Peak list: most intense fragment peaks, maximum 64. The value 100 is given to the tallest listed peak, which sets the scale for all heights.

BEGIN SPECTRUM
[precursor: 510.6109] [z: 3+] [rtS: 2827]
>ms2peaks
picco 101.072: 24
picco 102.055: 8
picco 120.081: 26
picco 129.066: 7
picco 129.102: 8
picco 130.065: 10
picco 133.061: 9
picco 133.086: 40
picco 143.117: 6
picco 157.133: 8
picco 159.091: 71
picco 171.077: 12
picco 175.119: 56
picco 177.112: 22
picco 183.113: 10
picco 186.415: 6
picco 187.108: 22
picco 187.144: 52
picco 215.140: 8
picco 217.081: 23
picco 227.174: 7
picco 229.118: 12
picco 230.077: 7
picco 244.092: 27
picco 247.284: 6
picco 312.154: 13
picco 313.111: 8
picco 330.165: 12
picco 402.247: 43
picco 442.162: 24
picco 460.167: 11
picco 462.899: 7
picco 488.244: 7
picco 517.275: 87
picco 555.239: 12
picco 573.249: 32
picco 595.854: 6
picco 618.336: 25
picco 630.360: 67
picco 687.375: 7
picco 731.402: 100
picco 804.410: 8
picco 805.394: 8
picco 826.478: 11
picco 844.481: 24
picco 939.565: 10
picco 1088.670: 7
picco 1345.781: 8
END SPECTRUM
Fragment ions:
y1 +R 175.119
y3 +NI 402.247
y4 +D 517.275
y5 +L 630.360
y6 +T 731.402
y7 +L 844.481
b2 +ID 229.118
b5 +QSE 573.249
y7-18 826.478
y8-18 939.565
b5-18 555.239
LT-28 internal 187.144
LT internal 215.140
SE internal 217.081
IL internal 227.174
DN internal 230.077
DQ internal 244.092
SEI-18 internal 312.154
SEI internal 330.165
DQSE internal 460.167
imm(Q) 101.072
imm(E) 102.055
Suggested sequence: IDQSEILTLDNIR
Estimated confidence: near certain, 99%
Modified residues: none
Monoisotopic mass: 1528.8097 Da
Precursor mass error: +0.8 ppm
Cleavages seen: 8 of 12
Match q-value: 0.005
From protein: Chorismate mutase (Os01g0764400, Q5JN19)
Taxon: Oryza sativa
Measured neutral mass: 1528.811 Da

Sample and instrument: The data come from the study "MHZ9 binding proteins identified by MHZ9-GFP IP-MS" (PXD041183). Source organism: Oryza sativa. Conditions of this sample: material: etiolated seedlings; treatment: ethylene; dose: 10 μL/L; time: 8 h ethylene, 2-day-old seedlings; extract: GFP-Trap immunoprecipitation. Digestion of the proteins employed trypsin. The measurements were made on Q Exactive.